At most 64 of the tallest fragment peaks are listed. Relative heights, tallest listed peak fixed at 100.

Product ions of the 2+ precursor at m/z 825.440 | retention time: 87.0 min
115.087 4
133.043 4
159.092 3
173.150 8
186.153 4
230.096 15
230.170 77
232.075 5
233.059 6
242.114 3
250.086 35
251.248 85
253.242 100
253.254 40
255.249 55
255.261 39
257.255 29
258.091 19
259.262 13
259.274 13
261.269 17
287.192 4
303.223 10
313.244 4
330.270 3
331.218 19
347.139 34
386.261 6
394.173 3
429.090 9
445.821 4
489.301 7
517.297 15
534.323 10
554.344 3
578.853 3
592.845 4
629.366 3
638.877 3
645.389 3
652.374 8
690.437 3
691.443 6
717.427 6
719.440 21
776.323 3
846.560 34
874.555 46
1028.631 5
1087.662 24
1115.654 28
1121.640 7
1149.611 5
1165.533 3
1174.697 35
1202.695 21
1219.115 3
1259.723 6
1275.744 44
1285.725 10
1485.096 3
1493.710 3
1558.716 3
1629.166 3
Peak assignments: {"133.043": "imm. C(cam)", "159.092": "imm. W", "230.170": "whole tag", "232.075": "y(2)-H2O", "242.114": "internal PGS", "250.086": "y(2)", "303.223": "a(1)", "331.218": "b(1)", "347.139": "y(3)", "489.301": "a(2)", "517.297": "b(2)", "592.845": "b(7)-H2O 2+", "652.374": "b(8) 2+", "776.323": "y(8)", "846.560": "a(3)", "874.555": "b(3)", "1028.631": "b(5)", "1087.662": "a(6)", "1115.654": "b(6)", "1174.697": "a(7)", "1202.695": "b(7)", "1285.725": "b(8)-H2O"}
Shortlist:
1. [TMT6plex]-TWK[TMT6plex]PGSSTPC[Carbamidomethyl]A [99%]
Calculated mass: 1648.8649 Da | Bond coverage: 8 of 10 | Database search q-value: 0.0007 | Protein's organism: Cyprinodon variegatus | Observed mass: 1648.865 Da | Cleavage: one end was not made by the enzyme

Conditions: Taxon: Cyprinodon variegatus. The study asks how the synthetic estrogen ethinyl estradiol changes the liver proteome of adult male sheepshead minnow. Fish were exposed to 100 ng/L ethinyl estradiol or a DMSO solvent control for 7 days. Five pools per treatment, each of three fish, were labelled in one TMT10-plex set and split into 8 fractions. Sample conditions: run type: fraction series; material: liver; sex: male; TMT mix: 5 ethinyl estradiol 100 ng/L pools and 5 solvent control (DMSO) pools; time: 7 days exposure. Digestion of the proteins employed trypsin. Analysis was carried out on LTQ Orbitrap Elite.